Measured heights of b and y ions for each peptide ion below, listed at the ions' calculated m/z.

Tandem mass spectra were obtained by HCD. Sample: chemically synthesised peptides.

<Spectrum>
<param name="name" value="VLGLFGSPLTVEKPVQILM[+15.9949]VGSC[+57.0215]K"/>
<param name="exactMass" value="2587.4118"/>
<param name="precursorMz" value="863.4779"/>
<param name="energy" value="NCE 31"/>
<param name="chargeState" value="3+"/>
<mz>147.113 213.160 270.181 307.143 383.265 394.175 451.197 530.334 550.265 624.328 674.387 688.375 697.301 752.897 802.431 810.385 852.955 923.469 958.023 1001.539 1030.050 1051.527 1103.584 1188.637 1247.649 1375.744 1504.786</mz>
<intensity>8.1 52.6 100.0 11.1 18.4 7.0 19.2 5.0 11.4 5.2 4.8 5.0 7.4 6.5 8.2 12.2 11.9 6.5 64.9 18.8 55.5 8.8 49.6 40.9 41.2 9.5 7.3</intensity>
<ion>"y1" "b2" "b3" "y2" "b4" "y3" "y4" "b5" "y5" "y11²⁺" "b7" "y12²⁺" "y6" "y13²⁺" "y14²⁺" "y7" "y15²⁺" "y8" "y17²⁺" "y18²⁺" "y19²⁺" "y9" "y20²⁺" "y22²⁺" "y11" "y12" "y13"</ion>
</Spectrum>

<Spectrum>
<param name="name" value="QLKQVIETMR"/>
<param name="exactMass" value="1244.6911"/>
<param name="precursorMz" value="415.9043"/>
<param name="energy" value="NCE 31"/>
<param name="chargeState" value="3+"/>
<mz>175.119 242.150 306.159 370.245 407.207 498.303 536.250 597.372 649.334 748.402 876.461</mz>
<intensity>32.1 2.8 7.1 5.7 36.4 7.2 100.0 11.0 28.4 7.8 2.6</intensity>
<ion>"y1" "b2" "y2" "b3" "y3" "b4" "y4" "b5" "y5" "y6" "y7"</ion>
</Spectrum>

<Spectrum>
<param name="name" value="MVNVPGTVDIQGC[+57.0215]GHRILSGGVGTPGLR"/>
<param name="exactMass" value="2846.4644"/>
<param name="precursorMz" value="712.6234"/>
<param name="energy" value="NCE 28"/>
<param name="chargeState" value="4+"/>
<mz>175.119 231.116 272.166 345.159 442.277 444.228 600.346 641.883 645.683 699.349 710.413 738.923 769.738 798.418 802.089 818.939 835.111 847.449 900.490 911.479 917.956 968.021 1013.574 1025.534 1026.529 1075.068 1125.592 1154.103 1154.587 1202.629</mz>
<intensity>11.4 37.0 3.0 100.0 6.1 17.8 8.3 4.2 3.1 2.9 4.5 7.8 3.3 2.8 82.7 4.5 2.5 33.9 10.3 24.5 3.2 22.8 4.5 23.2 35.4 7.4 6.0 4.5 22.9 12.5</intensity>
<ion>"y1" "b2" "y5²⁺" "b3" "y4" "b4" "y6" "y13²⁺" "y19³⁺" "b7" "y14²⁺" "y15²⁺" "y23³⁺" "b8" "y24³⁺" "y16²⁺" "y25³⁺" "y17²⁺" "y10" "y18²⁺" "b17²⁺" "y19²⁺" "y11" "y20²⁺" "b10" "y21²⁺" "y22²⁺" "y23²⁺" "b11" "y24²⁺"</ion>
</Spectrum>

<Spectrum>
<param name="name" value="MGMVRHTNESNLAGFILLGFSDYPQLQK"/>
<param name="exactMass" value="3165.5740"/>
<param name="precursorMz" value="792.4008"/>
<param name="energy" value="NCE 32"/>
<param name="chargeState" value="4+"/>
<mz>147.113 275.171 307.187 388.255 481.227 549.257 572.255 575.279 613.367 629.277 685.819 712.338 721.337 749.848 776.430 813.386 823.382 879.924 891.457 927.429 936.466 978.489 1021.519 1125.557 1182.579 1295.663 1296.658</mz>
<intensity>14.1 8.1 4.3 10.2 4.3 3.5 3.8 4.0 58.4 28.4 33.3 5.0 28.0 97.1 22.6 4.0 100.0 52.3 17.2 4.4 24.3 27.1 7.0 11.6 34.9 8.2 8.6</intensity>
<ion>"y1" "y2" "y5²⁺" "y3" "b13³⁺" "b15³⁺" "b10²⁺" "b5" "y5" "b11²⁺" "b12²⁺" "b6" "b13²⁺" "b14²⁺" "y6" "b7" "b15²⁺" "b16²⁺" "y7" "b8" "b17²⁺" "y8" "b19²⁺" "y9" "y10" "y11" "y23²⁺"</ion>
</Spectrum>

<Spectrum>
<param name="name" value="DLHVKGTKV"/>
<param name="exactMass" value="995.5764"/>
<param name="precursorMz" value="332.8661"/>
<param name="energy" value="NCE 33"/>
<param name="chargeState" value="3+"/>
<mz>118.086 229.118 246.181 266.676 347.229 366.177 384.740 404.250 465.246 532.345 631.414</mz>
<intensity>36.1 5.2 63.9 7.6 18.5 100.0 51.5 59.2 15.0 66.7 29.2</intensity>
<ion>"y1" "b2" "y2" "y5²⁺" "y3" "b3" "y7²⁺" "y4" "b4" "y5" "y6"</ion>
</Spectrum>

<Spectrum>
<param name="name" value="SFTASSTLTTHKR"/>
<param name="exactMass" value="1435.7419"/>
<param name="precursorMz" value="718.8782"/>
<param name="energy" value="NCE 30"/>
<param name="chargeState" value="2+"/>
<mz>175.119 235.108 303.214 336.155 440.273 472.270 515.786 541.320 551.304 601.828 642.368 682.304 755.452 856.500 943.532 1030.564 1101.601 1202.649 1262.638</mz>
<intensity>30.2 56.7 9.9 39.6 14.2 8.1 21.6 30.7 33.5 94.2 36.8 9.5 38.4 55.7 63.5 100.0 71.4 53.7 11.3</intensity>
<ion>"y1" "b2" "y2" "b3" "y3" "y8²⁺" "y9²⁺" "y4" "y10²⁺" "y11²⁺" "y5" "b7" "y6" "y7" "y8" "y9" "y10" "y11" "b12"</ion>
</Spectrum>

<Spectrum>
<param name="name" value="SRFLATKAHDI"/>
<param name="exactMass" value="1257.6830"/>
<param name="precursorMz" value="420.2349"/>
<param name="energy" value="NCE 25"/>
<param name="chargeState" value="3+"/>
<mz>132.102 247.129 252.650 288.169 292.164 338.692 342.687 378.206 384.188 391.209 434.748 438.259 455.225 504.293 506.788 508.282 564.301 575.330 583.320 676.378 684.367 755.405 804.473 875.510</mz>
<intensity>17.1 29.3 2.3 3.5 7.6 3.3 20.4 7.0 11.6 23.2 1.3 5.5 22.6 44.1 98.3 1.9 100.0 39.2 24.0 13.2 24.1 7.3 3.5 3.4</intensity>
<ion>"y1" "y2" "b4²⁺" "b5²⁺" "y5²⁺" "b6²⁺" "y6²⁺" "y7²⁺" "y3" "b3" "y8²⁺" "b8²⁺" "y4" "b4" "b9²⁺" "y9²⁺" "b10²⁺" "b5" "y5" "b6" "y6" "y7" "b7" "b8"</ion>
</Spectrum>

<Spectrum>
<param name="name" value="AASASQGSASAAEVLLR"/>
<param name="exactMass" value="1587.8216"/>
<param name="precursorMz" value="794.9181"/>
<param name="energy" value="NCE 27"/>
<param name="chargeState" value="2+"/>
<mz>143.081 175.119 230.114 288.203 301.151 388.183 401.287 516.241 573.263 629.398 644.846 700.435 723.881 771.472 858.504 929.541 1016.573 1073.595 1201.654 1288.686</mz>
<intensity>7.6 18.9 36.1 8.3 9.7 9.3 8.0 20.1 9.6 15.5 12.1 21.0 8.5 22.9 47.5 38.7 29.7 100.0 27.1 34.4</intensity>
<ion>"b2" "y1" "b3" "y2" "b4" "b5" "y3" "b6" "b7" "y5" "y13²⁺" "y6" "y15²⁺" "y7" "y8" "y9" "y10" "y11" "y12" "y13"</ion>
</Spectrum>